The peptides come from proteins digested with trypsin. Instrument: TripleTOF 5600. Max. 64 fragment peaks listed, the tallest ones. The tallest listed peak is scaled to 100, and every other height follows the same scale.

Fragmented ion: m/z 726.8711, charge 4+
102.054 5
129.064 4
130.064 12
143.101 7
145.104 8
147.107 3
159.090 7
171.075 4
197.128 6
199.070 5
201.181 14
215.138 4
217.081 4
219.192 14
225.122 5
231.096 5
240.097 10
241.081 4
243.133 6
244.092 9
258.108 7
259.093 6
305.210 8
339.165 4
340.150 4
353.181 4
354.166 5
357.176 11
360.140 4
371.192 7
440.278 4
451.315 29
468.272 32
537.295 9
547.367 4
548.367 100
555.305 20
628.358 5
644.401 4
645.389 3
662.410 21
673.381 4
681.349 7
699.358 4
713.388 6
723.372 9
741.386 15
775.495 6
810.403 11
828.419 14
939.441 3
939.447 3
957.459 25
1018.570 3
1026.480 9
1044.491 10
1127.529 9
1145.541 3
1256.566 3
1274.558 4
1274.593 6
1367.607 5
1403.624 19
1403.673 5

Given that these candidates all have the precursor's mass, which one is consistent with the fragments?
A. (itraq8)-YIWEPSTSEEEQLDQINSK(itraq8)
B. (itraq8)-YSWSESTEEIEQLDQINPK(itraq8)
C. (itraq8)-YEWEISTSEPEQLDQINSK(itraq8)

The answer is B. b and y ion matches: 2 for A, 14 for B and 2 for C.

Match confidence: 0.99
Fragment ions: 548.367 = y2, 468.272 = b1, 451.315 = y1, 957.459 = b5, 662.410 = y3, 555.305 = b2, 1403.624 = b9, 741.386 = b3, 828.419 = b4, 357.176 = QLD internal, 810.403 = b4-H2O, 1044.491 = b6, 240.097 = EQ-H2O internal, 1026.480 = b6-H2O, 244.092 = DQ internal, 1127.529 = b7-H2O, 723.372 = b3-H2O, 537.295 = b2-H2O, 305.210 = cleaved tag, 159.090 = Imm-W, 371.192 = IEQ internal, 258.108 = EQ internal, 775.495 = y4, 259.093 = EE internal, 713.388 = a3, 1274.593 = b8, 243.133 = EI internal, 231.096 = TE internal, 225.122 = EI-H2O internal, 102.054 = Imm-E, 199.070 = SE-H2O internal, 440.278 = a1, 360.140 = TEE internal, 353.181 = IEQ-H2O internal, 241.081 = EE-H2O internal, 217.081 = SE internal, 644.401 = y3-H2O, 215.138 = EI-CO internal, 1256.566 = b8-H2O, 939.447 = b5-H2O, 645.389 = y3-NH3, 1145.541 = b7, 1018.570 = y6